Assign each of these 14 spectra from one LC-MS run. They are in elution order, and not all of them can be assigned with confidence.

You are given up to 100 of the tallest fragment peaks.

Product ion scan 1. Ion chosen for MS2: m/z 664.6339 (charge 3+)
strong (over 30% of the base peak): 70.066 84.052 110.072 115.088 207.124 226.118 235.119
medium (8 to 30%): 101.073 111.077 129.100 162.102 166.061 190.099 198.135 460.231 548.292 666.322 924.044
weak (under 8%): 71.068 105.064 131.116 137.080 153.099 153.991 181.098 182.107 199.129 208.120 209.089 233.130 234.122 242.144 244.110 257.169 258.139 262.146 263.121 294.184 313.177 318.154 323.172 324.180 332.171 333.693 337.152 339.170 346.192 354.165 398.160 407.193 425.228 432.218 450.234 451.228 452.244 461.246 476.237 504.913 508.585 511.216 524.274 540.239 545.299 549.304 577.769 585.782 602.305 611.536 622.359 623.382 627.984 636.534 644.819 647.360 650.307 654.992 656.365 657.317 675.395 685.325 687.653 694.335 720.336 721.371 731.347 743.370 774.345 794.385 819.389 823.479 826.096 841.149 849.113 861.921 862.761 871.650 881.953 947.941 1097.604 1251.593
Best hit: no peptide assigned

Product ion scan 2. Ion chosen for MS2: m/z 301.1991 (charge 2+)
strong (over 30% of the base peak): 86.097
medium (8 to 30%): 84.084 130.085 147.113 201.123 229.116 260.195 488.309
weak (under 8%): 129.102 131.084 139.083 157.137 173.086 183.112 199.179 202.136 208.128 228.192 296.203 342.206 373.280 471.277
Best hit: not identified

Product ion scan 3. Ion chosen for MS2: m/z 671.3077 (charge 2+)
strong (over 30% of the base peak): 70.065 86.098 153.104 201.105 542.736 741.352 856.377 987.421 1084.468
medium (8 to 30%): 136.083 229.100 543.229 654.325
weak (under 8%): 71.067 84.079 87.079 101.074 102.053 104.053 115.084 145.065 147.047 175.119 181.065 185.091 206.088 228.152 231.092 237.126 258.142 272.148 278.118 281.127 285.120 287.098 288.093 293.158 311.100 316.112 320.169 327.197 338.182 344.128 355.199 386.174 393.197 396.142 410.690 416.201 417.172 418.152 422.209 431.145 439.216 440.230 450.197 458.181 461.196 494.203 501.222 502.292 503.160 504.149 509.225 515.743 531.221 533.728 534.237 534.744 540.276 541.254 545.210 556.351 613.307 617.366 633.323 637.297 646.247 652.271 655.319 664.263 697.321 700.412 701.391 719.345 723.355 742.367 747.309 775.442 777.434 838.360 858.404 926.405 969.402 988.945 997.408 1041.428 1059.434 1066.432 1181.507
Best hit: SGLPMDSNTTYR
ID confidence: 0.99
Assignments:
70.07 P immonium
71.07 P immonium 13C
86.10 L/I immonium
104.05 M immonium
145.07 b2
175.12 y1
201.11 internal-PM-CO
229.10 internal-PM
258.14 b3
320.17 y2-H2O
327.20 a4
338.18 y2
344.13 internal-PMD
355.20 b4
418.15 internal-DSNT
422.21 y3-NH3
439.22 y3
494.20 y8²⁺
533.73 y9-H2O²⁺
534.24 y9-NH3²⁺
534.74 y9-NH3²⁺ 13C
540.28 y4
542.74 y9²⁺
543.23 y9²⁺ 13C
637.30 y5-NH3
646.25 internal-PMDSNT
654.33 y5
655.32 y5 13C
723.36 y6-H2O
741.35 y6
742.37 y6 13C
838.36 y7-H2O
856.38 y7
969.40 y8-H2O
987.42 y8
1066.43 y9-H2O
1084.47 y9

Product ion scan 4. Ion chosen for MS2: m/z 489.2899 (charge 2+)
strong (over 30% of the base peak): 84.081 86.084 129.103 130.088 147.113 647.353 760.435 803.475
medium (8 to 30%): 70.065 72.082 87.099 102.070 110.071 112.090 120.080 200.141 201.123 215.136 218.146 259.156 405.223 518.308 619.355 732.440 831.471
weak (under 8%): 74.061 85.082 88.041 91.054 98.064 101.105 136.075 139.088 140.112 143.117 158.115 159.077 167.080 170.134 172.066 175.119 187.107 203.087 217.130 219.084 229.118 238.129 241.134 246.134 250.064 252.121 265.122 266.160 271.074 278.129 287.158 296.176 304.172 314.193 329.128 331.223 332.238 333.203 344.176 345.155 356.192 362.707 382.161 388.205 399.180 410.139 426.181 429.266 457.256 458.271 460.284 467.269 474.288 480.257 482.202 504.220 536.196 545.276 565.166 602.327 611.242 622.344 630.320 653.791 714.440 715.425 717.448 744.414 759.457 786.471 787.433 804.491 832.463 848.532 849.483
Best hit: RFTLELAK
ID confidence: 0.90
Assignments:
74.06 T immonium
84.08 K-NH3 immonium
85.08 K-NH3 immonium 13C
101.11 K immonium
120.08 F immonium
129.10 y1-H2O
130.09 y1-NH3
147.11 y1
200.14 y2-H2O
201.12 y2-NH3
218.15 y2
287.16 b2-NH3
304.17 b2
331.22 y3
344.18 internal-TLE
388.21 b3-NH3
405.22 b3
460.28 y4
518.31 b4
619.36 a5
630.32 b5-NH3
647.35 b5
732.44 a6
760.44 b6
803.48 y7-H2O
804.49 y7-H2O 13C
831.47 b7
832.46 b7 13C

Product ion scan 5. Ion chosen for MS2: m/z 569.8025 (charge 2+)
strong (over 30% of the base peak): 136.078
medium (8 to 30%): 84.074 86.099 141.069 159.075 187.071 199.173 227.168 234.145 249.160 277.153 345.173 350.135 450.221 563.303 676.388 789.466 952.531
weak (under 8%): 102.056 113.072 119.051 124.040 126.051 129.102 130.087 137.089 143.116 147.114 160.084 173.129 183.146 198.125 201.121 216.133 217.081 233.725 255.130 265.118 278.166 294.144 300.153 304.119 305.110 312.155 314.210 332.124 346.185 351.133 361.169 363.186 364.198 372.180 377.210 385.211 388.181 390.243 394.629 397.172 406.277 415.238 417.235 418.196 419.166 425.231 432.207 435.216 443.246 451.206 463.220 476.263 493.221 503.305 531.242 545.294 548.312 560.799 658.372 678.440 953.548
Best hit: GEYLLLSESK
ID confidence: 0.99
Assignments:
86.10 L/I immonium
102.06 E immonium
129.10 y1-H2O
130.09 y1-NH3
136.08 Y immonium
147.11 y1
159.08 a2
173.13 internal-LS-CO
187.07 b2
201.12 internal-LS
216.13 y2-H2O
217.08 internal-SE
234.15 y2
249.16 internal-YL-CO
277.15 internal-YL
304.12 internal-SES
314.21 internal-LLS
332.12 b3-H2O
345.17 y3-H2O
350.14 b3
351.13 b3 13C
363.19 y3
390.24 internal-YLL
432.21 y4-H2O
443.25 internal-LLSE
450.22 y4
463.22 b4
545.29 y5-H2O
560.80 p-H2O²⁺
563.30 y5
658.37 y6-H2O
676.39 y6
789.47 y7
952.53 y8
953.55 y8 13C

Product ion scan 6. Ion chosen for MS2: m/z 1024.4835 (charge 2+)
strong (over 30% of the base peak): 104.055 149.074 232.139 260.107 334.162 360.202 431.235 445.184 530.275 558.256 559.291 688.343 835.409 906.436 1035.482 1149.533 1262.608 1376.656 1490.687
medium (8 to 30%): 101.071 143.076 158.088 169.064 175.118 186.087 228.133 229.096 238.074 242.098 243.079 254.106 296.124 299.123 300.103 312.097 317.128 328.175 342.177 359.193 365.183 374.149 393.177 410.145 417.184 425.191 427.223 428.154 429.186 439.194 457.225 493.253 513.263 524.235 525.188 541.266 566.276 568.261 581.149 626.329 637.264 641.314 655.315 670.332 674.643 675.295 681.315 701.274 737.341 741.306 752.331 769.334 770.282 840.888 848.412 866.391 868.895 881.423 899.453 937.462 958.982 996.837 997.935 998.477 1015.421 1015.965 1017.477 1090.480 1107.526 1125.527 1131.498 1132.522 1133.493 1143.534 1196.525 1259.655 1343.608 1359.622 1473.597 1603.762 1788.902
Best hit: MQGQINNLNEAFEQAQGR
ID confidence: 0.99
Assignments:
101.07 Q immonium
104.06 M immonium
158.09 y1-NH3
175.12 y1
186.09 internal-QG
228.13 internal-IN
229.10 internal-NN
232.14 y2
242.10 b2-H2O
243.08 b2-NH3
260.11 b2
299.12 b3-H2O
300.10 b3-NH3
317.13 b3
342.18 internal-INN
360.20 y3
417.18 a4
427.22 internal-QGQI
428.15 b4-NH3
431.24 y4
445.18 b4
530.28 a5
558.26 b5
559.29 y5
566.28 y10-H2O²⁺
670.33 y6-H2O
688.34 y6
737.34 y13-NH3²⁺
769.33 b7-NH3
835.41 y7
881.42 b8-H2O
899.45 b8
906.44 y8
958.98 y17²⁺
1015.97 p-NH3²⁺
1017.48 y9-H2O
1035.48 y9
1125.53 b10-NH3
1131.50 y10-H2O
1132.52 y10-NH3
1149.53 y10
1196.53 b11-NH3
1262.61 y11
1343.61 b12-NH3
1359.62 y12-NH3
1376.66 y12
1490.69 y13
1603.76 y14
1788.90 y16

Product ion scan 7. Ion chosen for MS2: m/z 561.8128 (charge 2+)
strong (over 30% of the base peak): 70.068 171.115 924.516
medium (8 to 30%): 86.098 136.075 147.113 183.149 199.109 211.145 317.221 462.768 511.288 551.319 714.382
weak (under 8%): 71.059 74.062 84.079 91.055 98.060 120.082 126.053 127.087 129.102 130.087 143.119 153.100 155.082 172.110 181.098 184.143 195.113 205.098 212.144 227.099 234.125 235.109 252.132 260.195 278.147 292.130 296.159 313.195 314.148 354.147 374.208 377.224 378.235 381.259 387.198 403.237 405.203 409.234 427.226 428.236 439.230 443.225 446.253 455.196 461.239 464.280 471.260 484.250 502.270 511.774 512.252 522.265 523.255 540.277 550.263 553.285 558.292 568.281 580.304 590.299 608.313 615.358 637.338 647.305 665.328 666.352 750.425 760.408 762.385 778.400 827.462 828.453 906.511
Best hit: TPPIYSFGIK
ID confidence: 0.99
Assignments:
74.06 a1
84.08 K-NH3 immonium
86.10 L/I immonium
120.08 F immonium
129.10 y1-H2O
130.09 y1-NH3
136.08 Y immonium
147.11 y1
171.12 a2
181.10 b2-H2O
183.15 internal-PI-CO
195.11 internal-PP
199.11 b2
205.10 internal-FG
211.15 internal-PI
212.14 internal-PI 13C
235.11 internal-SF
260.20 y2
278.15 b3-H2O
292.13 internal-SFG
296.16 b3
317.22 y3
374.21 internal-PIY
409.23 b4
455.20 internal-YSFG
461.24 internal-PIYS
462.77 y8²⁺
464.28 y4
471.26 internal-PPIY
511.29 y9²⁺
551.32 y5
553.29 p-NH3²⁺
558.29 internal-PPIYS
608.31 internal-PIYSF
665.33 internal-PIYSFG
714.38 y6
827.46 y7
828.45 y7 13C
906.51 y8-H2O
924.52 y8

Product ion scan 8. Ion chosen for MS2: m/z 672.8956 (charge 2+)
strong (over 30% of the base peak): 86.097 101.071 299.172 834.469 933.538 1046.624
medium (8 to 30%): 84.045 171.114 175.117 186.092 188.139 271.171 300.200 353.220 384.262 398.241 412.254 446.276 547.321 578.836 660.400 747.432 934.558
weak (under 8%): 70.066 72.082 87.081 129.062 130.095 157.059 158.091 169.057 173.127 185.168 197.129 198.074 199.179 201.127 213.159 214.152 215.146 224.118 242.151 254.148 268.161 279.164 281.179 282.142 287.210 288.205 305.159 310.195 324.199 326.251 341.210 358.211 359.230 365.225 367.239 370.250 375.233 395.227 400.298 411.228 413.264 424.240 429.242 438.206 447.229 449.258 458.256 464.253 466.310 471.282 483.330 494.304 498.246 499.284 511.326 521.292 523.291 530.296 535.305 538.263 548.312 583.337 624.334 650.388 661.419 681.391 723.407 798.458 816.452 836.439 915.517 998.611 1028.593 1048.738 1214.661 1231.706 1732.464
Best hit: none found

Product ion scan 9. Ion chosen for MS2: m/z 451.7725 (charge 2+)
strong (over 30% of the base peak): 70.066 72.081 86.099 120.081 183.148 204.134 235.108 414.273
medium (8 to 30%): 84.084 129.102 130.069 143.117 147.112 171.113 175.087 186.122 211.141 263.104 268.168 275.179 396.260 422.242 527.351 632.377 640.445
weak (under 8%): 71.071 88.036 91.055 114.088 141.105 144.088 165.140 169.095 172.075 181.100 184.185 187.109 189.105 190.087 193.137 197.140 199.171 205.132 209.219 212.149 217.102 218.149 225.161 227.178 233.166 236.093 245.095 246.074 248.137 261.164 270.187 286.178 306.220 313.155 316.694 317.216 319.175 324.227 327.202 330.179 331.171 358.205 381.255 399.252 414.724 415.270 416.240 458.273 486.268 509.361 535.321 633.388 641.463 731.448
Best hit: DFIIPIGK
ID confidence: 0.95
Assignments:
70.07 P immonium
86.10 L/I immonium
88.04 a1
120.08 F immonium
129.10 y1-H2O
143.12 internal-IG-CO
147.11 y1
171.11 internal-IG
183.15 internal-IP-CO
186.12 y2-H2O
187.11 y2-NH3
204.13 y2
211.14 internal-IP
227.18 internal-II
233.17 internal-FI-CO
235.11 a2
245.10 b2-H2O
261.16 internal-FI
263.10 b2
268.17 internal-PIG
317.22 y3
324.23 internal-IIP
381.26 internal-IPIG
396.26 y4-H2O
414.27 y4
415.27 y4 13C
527.35 y5
640.45 y6

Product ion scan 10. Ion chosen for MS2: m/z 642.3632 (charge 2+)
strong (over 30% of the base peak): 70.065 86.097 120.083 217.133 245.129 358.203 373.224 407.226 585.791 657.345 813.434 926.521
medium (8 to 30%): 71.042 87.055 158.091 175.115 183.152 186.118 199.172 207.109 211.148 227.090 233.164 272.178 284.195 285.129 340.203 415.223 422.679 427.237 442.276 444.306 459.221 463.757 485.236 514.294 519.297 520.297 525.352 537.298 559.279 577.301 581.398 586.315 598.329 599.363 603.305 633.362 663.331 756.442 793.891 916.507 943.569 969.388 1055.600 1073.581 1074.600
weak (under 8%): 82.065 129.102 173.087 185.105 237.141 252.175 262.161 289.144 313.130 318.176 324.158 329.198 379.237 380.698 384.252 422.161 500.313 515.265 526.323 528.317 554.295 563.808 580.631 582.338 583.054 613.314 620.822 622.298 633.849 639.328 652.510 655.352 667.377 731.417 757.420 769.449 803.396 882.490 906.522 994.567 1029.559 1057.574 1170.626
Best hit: LPFLGVHFTPR
ID confidence: 0.99
Assignments:
70.07 P immonium
86.10 L/I immonium
120.08 F immonium
158.09 y1-NH3
175.12 y1
183.15 a2
211.15 b2
217.13 internal-PF-CO
245.13 internal-PF
272.18 y2
318.18 internal-FLG
340.20 b3-H2O
358.20 b3
373.22 y3
407.23 y7²⁺
463.76 y8²⁺
520.30 y4
528.32 b5
537.30 y9²⁺
577.30 y10-NH3²⁺
633.36 p-H2O²⁺
633.85 p-NH3²⁺
639.33 y5-H2O
657.35 y5
756.44 y6
813.43 y7
926.52 y8
994.57 b9-H2O
1055.60 y9-H2O
1073.58 y9
1074.60 y9 13C
1170.63 y10

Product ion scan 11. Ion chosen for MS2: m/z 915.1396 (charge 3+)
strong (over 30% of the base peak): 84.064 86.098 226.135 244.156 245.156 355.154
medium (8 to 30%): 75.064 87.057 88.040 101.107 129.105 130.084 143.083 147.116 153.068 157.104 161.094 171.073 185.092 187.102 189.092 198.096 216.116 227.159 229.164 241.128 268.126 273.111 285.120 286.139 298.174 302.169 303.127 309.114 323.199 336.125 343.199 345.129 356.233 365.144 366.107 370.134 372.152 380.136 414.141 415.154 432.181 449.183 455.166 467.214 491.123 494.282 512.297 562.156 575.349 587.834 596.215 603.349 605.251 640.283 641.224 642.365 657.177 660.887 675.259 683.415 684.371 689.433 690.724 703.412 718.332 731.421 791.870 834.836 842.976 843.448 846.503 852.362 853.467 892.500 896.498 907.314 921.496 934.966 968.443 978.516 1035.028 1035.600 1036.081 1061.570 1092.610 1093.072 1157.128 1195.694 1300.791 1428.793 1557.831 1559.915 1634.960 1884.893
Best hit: STNEQDPSTLLEQNLNIFKDVIPK
ID confidence: 0.99
Assignments:
86.10 L/I immonium
87.06 N immonium
88.04 D immonium
101.11 K immonium
129.11 y1-H2O
130.08 y1-NH3
147.12 y1
161.09 a2
171.07 b2-H2O
189.09 b2
244.16 y2
245.16 y2 13C
268.13 internal-PST-H2O
285.12 b3-H2O
286.14 internal-PST
302.17 internal-STL
303.13 b3
343.20 internal-KDV
372.15 internal-NEQ
415.15 b4-NH3
432.18 b4
642.37 y11-NH3²⁺
675.26 b6
846.50 y7
892.50 y15²⁺
1092.61 y19²⁺
1300.79 y11
1428.79 y12
1557.83 y13

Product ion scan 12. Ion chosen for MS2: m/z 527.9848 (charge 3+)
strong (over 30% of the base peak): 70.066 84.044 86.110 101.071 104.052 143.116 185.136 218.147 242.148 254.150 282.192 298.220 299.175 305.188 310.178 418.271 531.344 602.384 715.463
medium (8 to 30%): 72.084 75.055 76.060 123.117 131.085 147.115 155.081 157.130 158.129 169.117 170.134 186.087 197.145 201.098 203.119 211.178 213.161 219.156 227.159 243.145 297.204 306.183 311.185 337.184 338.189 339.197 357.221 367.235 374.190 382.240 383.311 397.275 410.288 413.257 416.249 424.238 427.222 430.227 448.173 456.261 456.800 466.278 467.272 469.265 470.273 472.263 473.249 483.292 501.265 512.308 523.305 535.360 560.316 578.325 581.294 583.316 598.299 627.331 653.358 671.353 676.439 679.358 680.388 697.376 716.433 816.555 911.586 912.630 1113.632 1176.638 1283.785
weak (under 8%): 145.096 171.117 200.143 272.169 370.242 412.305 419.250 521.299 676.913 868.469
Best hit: GIQGLAMPVIALISAK
ID confidence: 0.99
Assignments:
70.07 P immonium
84.04 Q-NH3 immonium
101.07 Q immonium
104.05 M immonium
143.12 a2
147.12 y1
171.12 b2
200.14 y2-H2O
218.15 y2
242.15 internal-GLA
299.18 b3
305.19 y3
338.19 b4-H2O
397.28 internal-VIAL
418.27 y4
469.27 b5
523.31 b6-NH3
531.34 y5
602.38 y6
653.36 b7-H2O
671.35 b7
715.46 y7
911.59 y9
1113.63 y11
1283.79 y13

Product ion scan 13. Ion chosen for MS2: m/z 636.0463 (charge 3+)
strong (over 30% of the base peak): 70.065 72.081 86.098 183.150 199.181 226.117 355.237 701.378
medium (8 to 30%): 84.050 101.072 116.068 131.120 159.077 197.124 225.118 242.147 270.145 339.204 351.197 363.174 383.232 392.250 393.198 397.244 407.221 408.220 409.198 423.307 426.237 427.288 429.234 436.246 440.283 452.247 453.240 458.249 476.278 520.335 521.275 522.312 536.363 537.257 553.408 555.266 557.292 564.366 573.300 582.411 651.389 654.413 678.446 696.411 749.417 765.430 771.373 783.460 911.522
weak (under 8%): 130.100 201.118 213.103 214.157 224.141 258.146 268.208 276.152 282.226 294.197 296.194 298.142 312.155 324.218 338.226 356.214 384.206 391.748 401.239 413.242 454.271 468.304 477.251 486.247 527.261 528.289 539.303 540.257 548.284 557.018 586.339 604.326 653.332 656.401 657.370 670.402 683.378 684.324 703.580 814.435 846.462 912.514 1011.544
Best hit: LIQLLDSLVPLPQISEK
ID confidence: 0.98
Assignments:
70.07 P immonium
72.08 V immonium
86.10 L/I immonium
101.07 Q immonium
197.12 internal-VP
199.18 a2
201.12 internal-SL
214.16 internal-IQ-CO
226.12 internal-PQ
242.15 internal-IQ
258.15 y2-H2O
276.15 y2
339.20 internal-LPQ
351.20 y6²⁺
355.24 b3
363.17 y3
397.24 internal-SLVP
426.24 internal-PQIS
429.23 internal-LLDS
436.25 internal-PLPQ
458.25 y4-H2O
468.30 b4
476.28 y4
555.27 internal-PQISE
564.37 b5-NH3
586.34 y5-H2O
604.33 y5
683.38 y6-H2O
696.41 b6
701.38 y6
765.43 b7-H2O
783.46 b7
814.44 y7
911.52 y8
912.51 y8 13C

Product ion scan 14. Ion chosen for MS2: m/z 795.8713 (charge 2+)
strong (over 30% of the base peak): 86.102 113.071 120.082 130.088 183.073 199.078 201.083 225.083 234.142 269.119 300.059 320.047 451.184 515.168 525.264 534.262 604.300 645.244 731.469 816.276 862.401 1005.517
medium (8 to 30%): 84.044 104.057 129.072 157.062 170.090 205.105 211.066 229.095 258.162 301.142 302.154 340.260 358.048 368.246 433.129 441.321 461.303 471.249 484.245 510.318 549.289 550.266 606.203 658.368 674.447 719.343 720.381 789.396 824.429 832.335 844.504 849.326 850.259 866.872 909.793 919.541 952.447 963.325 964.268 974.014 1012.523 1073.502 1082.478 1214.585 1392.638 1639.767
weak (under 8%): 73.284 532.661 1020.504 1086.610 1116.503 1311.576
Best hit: no reliable match

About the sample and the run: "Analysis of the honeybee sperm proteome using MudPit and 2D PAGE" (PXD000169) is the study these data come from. Organism: Apis mellifera. Conditions of this sample: material: sperm; time: adult male, 2-3 weeks after emergence; method: MudPIT, strong cation exchange then C18, Agilent QTOF. The sample was digested using trypsin.